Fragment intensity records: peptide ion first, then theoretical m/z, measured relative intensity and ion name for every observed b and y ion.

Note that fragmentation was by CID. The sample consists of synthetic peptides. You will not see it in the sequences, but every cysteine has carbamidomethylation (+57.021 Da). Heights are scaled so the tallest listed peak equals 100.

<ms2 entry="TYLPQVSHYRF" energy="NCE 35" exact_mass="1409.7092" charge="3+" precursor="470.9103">
<data>
<p mz="936.469" intensity="1" ann="y7"/>
<p mz="808.410" intensity="1" ann="y6"/>
<p mz="709.342" intensity="1" ann="y5"/>
<p mz="702.382" intensity="1" ann="b6"/>
<p mz="655.338" intensity="6" ann="y10^2+"/>
<p mz="623.322" intensity="14" ann="b10^2+"/>
<p mz="622.310" intensity="5" ann="y4"/>
<p mz="603.314" intensity="1" ann="b5"/>
<p mz="573.806" intensity="100" ann="y9^2+"/>
<p mz="545.272" intensity="1" ann="b9^2+"/>
<p mz="517.264" intensity="56" ann="y8^2+"/>
<p mz="485.251" intensity="1" ann="y3"/>
<p mz="475.255" intensity="1" ann="b4"/>
<p mz="404.709" intensity="1" ann="y6^2+"/>
<p mz="378.202" intensity="8" ann="b3"/>
<p mz="355.174" intensity="1" ann="y5^2+"/>
<p mz="322.187" intensity="1" ann="y2"/>
<p mz="311.658" intensity="1" ann="y4^2+"/>
<p mz="265.118" intensity="23" ann="b2"/>
<p mz="243.129" intensity="1" ann="y3^2+"/>
<p mz="166.086" intensity="5" ann="y1"/>
</data>
</ms2>

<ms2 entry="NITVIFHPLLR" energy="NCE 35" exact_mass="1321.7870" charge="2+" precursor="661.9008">
<data>
<p mz="1148.683" intensity="8" ann="b10"/>
<p mz="1095.667" intensity="45" ann="y9"/>
<p mz="1035.599" intensity="3" ann="b9"/>
<p mz="994.620" intensity="33" ann="y8"/>
<p mz="922.515" intensity="1" ann="b8"/>
<p mz="895.551" intensity="100" ann="y7"/>
<p mz="825.462" intensity="32" ann="b7"/>
<p mz="782.467" intensity="98" ann="y6"/>
<p mz="688.403" intensity="8" ann="b6"/>
<p mz="635.399" intensity="78" ann="y5"/>
<p mz="604.879" intensity="5" ann="y10^2+"/>
<p mz="548.337" intensity="97" ann="y9^2+"/>
<p mz="541.334" intensity="17" ann="b5"/>
<p mz="518.303" intensity="1" ann="b9^2+"/>
<p mz="498.340" intensity="75" ann="y4"/>
<p mz="497.813" intensity="8" ann="y8^2+"/>
<p mz="448.279" intensity="14" ann="y7^2+"/>
<p mz="428.250" intensity="13" ann="b4"/>
<p mz="413.235" intensity="1" ann="b7^2+"/>
<p mz="401.287" intensity="2" ann="y3"/>
<p mz="391.737" intensity="4" ann="y6^2+"/>
<p mz="329.182" intensity="11" ann="b3"/>
<p mz="318.203" intensity="1" ann="y5^2+"/>
<p mz="288.203" intensity="2" ann="y2"/>
<p mz="228.134" intensity="15" ann="b2"/>
</data>
</ms2>

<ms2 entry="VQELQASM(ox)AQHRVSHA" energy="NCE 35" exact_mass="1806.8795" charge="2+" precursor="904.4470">
<data>
<p mz="1581.780" intensity="14" ann="b14"/>
<p mz="1580.760" intensity="2" ann="y14"/>
<p mz="1494.748" intensity="19" ann="b13"/>
<p mz="1451.717" intensity="2" ann="y13"/>
<p mz="1395.680" intensity="13" ann="b12"/>
<p mz="1338.633" intensity="15" ann="y12"/>
<p mz="1239.579" intensity="21" ann="b11"/>
<p mz="1210.575" intensity="29" ann="y11"/>
<p mz="1139.537" intensity="34" ann="y10"/>
<p mz="1102.520" intensity="6" ann="b10"/>
<p mz="1052.505" intensity="12" ann="y9"/>
<p mz="974.461" intensity="4" ann="b9"/>
<p mz="905.470" intensity="1" ann="y8"/>
<p mz="859.923" intensity="100" ann="b15^2+"/>
<p mz="854.913" intensity="22" ann="y15^2+"/>
<p mz="834.433" intensity="20" ann="y7"/>
<p mz="791.394" intensity="41" ann="b14^2+"/>
<p mz="790.884" intensity="41" ann="y14^2+"/>
<p mz="756.389" intensity="5" ann="b7"/>
<p mz="747.878" intensity="14" ann="b13^2+"/>
<p mz="726.362" intensity="29" ann="y13^2+"/>
<p mz="706.374" intensity="53" ann="y6"/>
<p mz="698.344" intensity="13" ann="b12^2+"/>
<p mz="669.820" intensity="13" ann="y12^2+"/>
<p mz="669.357" intensity="13" ann="b6"/>
<p mz="605.791" intensity="2" ann="y11^2+"/>
<p mz="598.320" intensity="4" ann="b5"/>
<p mz="570.272" intensity="11" ann="y10^2+"/>
<p mz="569.315" intensity="43" ann="y5"/>
<p mz="470.261" intensity="5" ann="b4"/>
<p mz="453.239" intensity="2" ann="y8^2+"/>
<p mz="413.214" intensity="8" ann="y4"/>
<p mz="357.177" intensity="7" ann="b3"/>
<p mz="314.146" intensity="8" ann="y3"/>
</data>
</ms2>

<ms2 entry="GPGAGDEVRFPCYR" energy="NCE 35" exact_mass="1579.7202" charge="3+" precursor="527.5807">
<data>
<p mz="986.469" intensity="1" ann="b10"/>
<p mz="898.435" intensity="1" ann="y6"/>
<p mz="839.401" intensity="1" ann="b9"/>
<p mz="762.357" intensity="1" ann="y13^2+"/>
<p mz="742.334" intensity="1" ann="y5"/>
<p mz="713.830" intensity="100" ann="y12^2+"/>
<p mz="703.812" intensity="1" ann="b13^2+"/>
<p mz="685.320" intensity="16" ann="y11^2+"/>
<p mz="683.299" intensity="1" ann="b8"/>
<p mz="649.801" intensity="38" ann="y10^2+"/>
<p mz="622.280" intensity="3" ann="b12^2+"/>
<p mz="621.290" intensity="5" ann="y9^2+"/>
<p mz="595.266" intensity="1" ann="y4"/>
<p mz="584.231" intensity="1" ann="b7"/>
<p mz="563.777" intensity="7" ann="y8^2+"/>
<p mz="542.265" intensity="1" ann="b11^2+"/>
<p mz="499.255" intensity="17" ann="y7^2+"/>
<p mz="498.213" intensity="1" ann="y3"/>
<p mz="493.738" intensity="1" ann="b10^2+"/>
<p mz="455.188" intensity="1" ann="b6"/>
<p mz="449.721" intensity="2" ann="y6^2+"/>
<p mz="420.204" intensity="1" ann="b9^2+"/>
<p mz="371.671" intensity="1" ann="y5^2+"/>
<p mz="340.162" intensity="1" ann="b5"/>
<p mz="338.182" intensity="1" ann="y2"/>
<p mz="298.136" intensity="1" ann="y4^2+"/>
<p mz="283.140" intensity="6" ann="b4"/>
<p mz="249.610" intensity="1" ann="y3^2+"/>
<p mz="212.103" intensity="2" ann="b3"/>
<p mz="175.119" intensity="1" ann="y1"/>
<p mz="155.081" intensity="2" ann="b2"/>
</data>
</ms2>

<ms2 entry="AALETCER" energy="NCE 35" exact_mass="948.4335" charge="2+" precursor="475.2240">
<data>
<p mz="878.404" intensity="1" ann="y7"/>
<p mz="807.367" intensity="25" ann="y6"/>
<p mz="775.329" intensity="4" ann="b7"/>
<p mz="694.282" intensity="55" ann="y5"/>
<p mz="646.286" intensity="3" ann="b6"/>
<p mz="565.240" intensity="60" ann="y4"/>
<p mz="486.256" intensity="4" ann="b5"/>
<p mz="464.192" intensity="18" ann="y3"/>
<p mz="439.705" intensity="13" ann="y7^2+"/>
<p mz="404.187" intensity="100" ann="y6^2+"/>
<p mz="385.208" intensity="22" ann="b4"/>
<p mz="347.645" intensity="1" ann="y5^2+"/>
<p mz="304.162" intensity="4" ann="y2"/>
<p mz="283.124" intensity="1" ann="y4^2+"/>
<p mz="256.166" intensity="15" ann="b3"/>
<p mz="175.119" intensity="6" ann="y1"/>
<p mz="143.081" intensity="4" ann="b2"/>
</data>
</ms2>

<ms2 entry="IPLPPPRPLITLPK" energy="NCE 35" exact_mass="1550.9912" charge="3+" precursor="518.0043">
<data>
<p mz="1228.778" intensity="1" ann="y11"/>
<p mz="1195.756" intensity="1" ann="b11"/>
<p mz="1131.725" intensity="1" ann="y10"/>
<p mz="1034.672" intensity="1" ann="y9"/>
<p mz="981.624" intensity="1" ann="b9"/>
<p mz="937.619" intensity="1" ann="y8"/>
<p mz="868.540" intensity="1" ann="b8"/>
<p mz="781.518" intensity="2" ann="y7"/>
<p mz="771.488" intensity="1" ann="b7"/>
<p mz="719.961" intensity="46" ann="y13^2+"/>
<p mz="684.465" intensity="1" ann="y6"/>
<p mz="671.434" intensity="60" ann="y12^2+"/>
<p mz="654.924" intensity="3" ann="b12^2+"/>
<p mz="615.386" intensity="100" ann="b6"/>
<p mz="614.892" intensity="88" ann="y11^2+"/>
<p mz="598.382" intensity="1" ann="b11^2+"/>
<p mz="571.381" intensity="1" ann="y5"/>
<p mz="566.366" intensity="20" ann="y10^2+"/>
<p mz="518.334" intensity="1" ann="b5"/>
<p mz="491.316" intensity="1" ann="b9^2+"/>
<p mz="469.313" intensity="1" ann="y8^2+"/>
<p mz="458.297" intensity="1" ann="y4"/>
<p mz="421.281" intensity="1" ann="b4"/>
<p mz="391.263" intensity="1" ann="y7^2+"/>
<p mz="386.247" intensity="2" ann="b7^2+"/>
<p mz="357.250" intensity="1" ann="y3"/>
<p mz="324.228" intensity="12" ann="b3"/>
<p mz="286.194" intensity="1" ann="y5^2+"/>
<p mz="244.166" intensity="2" ann="y2"/>
<p mz="211.144" intensity="24" ann="b2"/>
<p mz="179.128" intensity="1" ann="y3^2+"/>
<p mz="147.113" intensity="1" ann="y1"/>
</data>
</ms2>

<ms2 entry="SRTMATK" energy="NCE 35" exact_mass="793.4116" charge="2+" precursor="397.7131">
<data>
<p mz="707.387" intensity="4" ann="y6"/>
<p mz="648.313" intensity="100" ann="b6"/>
<p mz="551.286" intensity="11" ann="y5"/>
<p mz="547.266" intensity="69" ann="b5"/>
<p mz="476.229" intensity="14" ann="b4"/>
<p mz="354.197" intensity="58" ann="y6^2+"/>
<p mz="345.188" intensity="8" ann="b3"/>
<p mz="324.660" intensity="14" ann="b6^2+"/>
<p mz="319.198" intensity="30" ann="y3"/>
<p mz="276.147" intensity="29" ann="y5^2+"/>
<p mz="274.136" intensity="3" ann="b5^2+"/>
<p mz="248.160" intensity="28" ann="y2"/>
<p mz="244.140" intensity="10" ann="b2"/>
<p mz="238.618" intensity="5" ann="b4^2+"/>
<p mz="147.113" intensity="39" ann="y1"/>
</data>
</ms2>

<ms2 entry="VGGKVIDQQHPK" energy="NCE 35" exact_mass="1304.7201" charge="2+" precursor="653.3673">
<data>
<p mz="1206.659" intensity="1" ann="y11"/>
<p mz="1159.622" intensity="1" ann="b11"/>
<p mz="1149.637" intensity="1" ann="y10"/>
<p mz="1092.616" intensity="1" ann="y9"/>
<p mz="1062.569" intensity="69" ann="b10"/>
<p mz="964.521" intensity="55" ann="y8"/>
<p mz="925.510" intensity="13" ann="b9"/>
<p mz="865.453" intensity="93" ann="y7"/>
<p mz="797.452" intensity="6" ann="b8"/>
<p mz="752.369" intensity="52" ann="y6"/>
<p mz="669.393" intensity="96" ann="b7"/>
<p mz="637.342" intensity="100" ann="y5"/>
<p mz="603.833" intensity="15" ann="y11^2+"/>
<p mz="580.315" intensity="5" ann="b11^2+"/>
<p mz="575.322" intensity="17" ann="y10^2+"/>
<p mz="554.366" intensity="28" ann="b6"/>
<p mz="546.812" intensity="8" ann="y9^2+"/>
<p mz="531.788" intensity="11" ann="b10^2+"/>
<p mz="509.283" intensity="9" ann="y4"/>
<p mz="482.764" intensity="2" ann="y8^2+"/>
<p mz="463.259" intensity="1" ann="b9^2+"/>
<p mz="441.282" intensity="38" ann="b5"/>
<p mz="433.230" intensity="1" ann="y7^2+"/>
<p mz="399.229" intensity="1" ann="b8^2+"/>
<p mz="381.224" intensity="10" ann="y3"/>
<p mz="342.214" intensity="26" ann="b4"/>
<p mz="335.200" intensity="1" ann="b7^2+"/>
<p mz="277.687" intensity="1" ann="b6^2+"/>
<p mz="244.166" intensity="24" ann="y2"/>
<p mz="214.119" intensity="1" ann="b3"/>
</data>
</ms2>